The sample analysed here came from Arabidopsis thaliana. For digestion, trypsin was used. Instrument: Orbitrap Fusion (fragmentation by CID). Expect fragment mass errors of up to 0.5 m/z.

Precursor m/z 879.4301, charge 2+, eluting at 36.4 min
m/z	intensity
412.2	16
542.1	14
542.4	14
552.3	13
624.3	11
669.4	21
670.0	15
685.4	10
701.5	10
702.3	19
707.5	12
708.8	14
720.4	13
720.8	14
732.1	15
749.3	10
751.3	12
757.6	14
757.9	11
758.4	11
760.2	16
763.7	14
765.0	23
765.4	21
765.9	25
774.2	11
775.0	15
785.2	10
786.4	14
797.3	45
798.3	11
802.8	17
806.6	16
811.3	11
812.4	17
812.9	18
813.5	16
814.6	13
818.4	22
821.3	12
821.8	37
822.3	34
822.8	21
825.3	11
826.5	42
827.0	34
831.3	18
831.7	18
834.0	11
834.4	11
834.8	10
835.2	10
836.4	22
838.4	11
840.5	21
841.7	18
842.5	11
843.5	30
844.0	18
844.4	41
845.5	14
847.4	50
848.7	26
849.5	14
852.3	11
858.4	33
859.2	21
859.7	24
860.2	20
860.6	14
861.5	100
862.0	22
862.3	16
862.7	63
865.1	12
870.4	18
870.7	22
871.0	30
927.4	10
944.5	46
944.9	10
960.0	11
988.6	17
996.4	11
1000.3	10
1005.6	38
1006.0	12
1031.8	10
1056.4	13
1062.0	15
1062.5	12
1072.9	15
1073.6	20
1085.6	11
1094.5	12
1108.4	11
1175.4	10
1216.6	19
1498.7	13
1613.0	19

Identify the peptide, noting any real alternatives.
DENNNVKLEC(cam)PAINK [0.99]

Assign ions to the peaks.
944.5 [y8]; 797.3 [b7-NH3 or b14-H2O^2]; 821.8 [y14^2]; 870.7 [precursor-H2O^2]; 669.4 [b6-NH3]; 702.3 [y6]; 1216.6 [b10]; 831.3 [y7]; 757.6 [y13^2]; 542.4 [y5]; 1056.4 [b9]; 927.4 [b8]

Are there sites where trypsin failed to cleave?
Yes, 1; the enzyme did not cut after K7.

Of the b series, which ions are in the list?
b8, b9 and b10.

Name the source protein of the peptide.
Heat shock 70 kDa protein 6, chloroplastic (HSP70-6, Q9STW6), residues 170 to 184; it is shared, with other genes numbering 1.

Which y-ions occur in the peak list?
y5, y6, y7, y8, y13 and y14.